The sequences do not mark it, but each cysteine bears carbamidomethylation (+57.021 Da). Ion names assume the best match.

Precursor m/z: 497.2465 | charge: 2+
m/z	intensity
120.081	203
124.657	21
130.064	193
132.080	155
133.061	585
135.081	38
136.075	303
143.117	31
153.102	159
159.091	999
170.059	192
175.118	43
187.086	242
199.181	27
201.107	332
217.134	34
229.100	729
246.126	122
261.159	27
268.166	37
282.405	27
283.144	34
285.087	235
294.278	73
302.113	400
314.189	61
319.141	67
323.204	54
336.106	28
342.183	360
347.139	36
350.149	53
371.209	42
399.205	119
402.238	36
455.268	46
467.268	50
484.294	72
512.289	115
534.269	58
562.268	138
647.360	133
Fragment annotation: 133.061 y1 | 319.141 y2 | 229.100 b2 | 342.183 b3 | 455.268 b4 | 512.289 b5 | 302.113 y2-17 | 201.107 a2 | 314.189 a3 | 484.294 a5 | 350.149 internal-YW | 136.075 immonium Y | 159.091 immonium W
Suggested sequence: PMILGYWN
Confidence: 99%
PTMs: none | Error: -0.5 ppm | Matched intensity: 61% | Bonds covered: 6 of 7 | Protein: Glutathione S-transferase Mu 1 (Gstm1, P10649) | Taxon: Mus musculus | Observed mass: 992.478 Da | Termini: one end was not made by the enzyme | Order taken from the database: P1-M2

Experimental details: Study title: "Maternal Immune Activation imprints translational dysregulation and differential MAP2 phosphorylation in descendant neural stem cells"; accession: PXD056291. Organism of origin: Mus musculus. The sample: material: neural stem cell line from fetal forebrain. The protease here was trypsin. Measured on Q Exactive.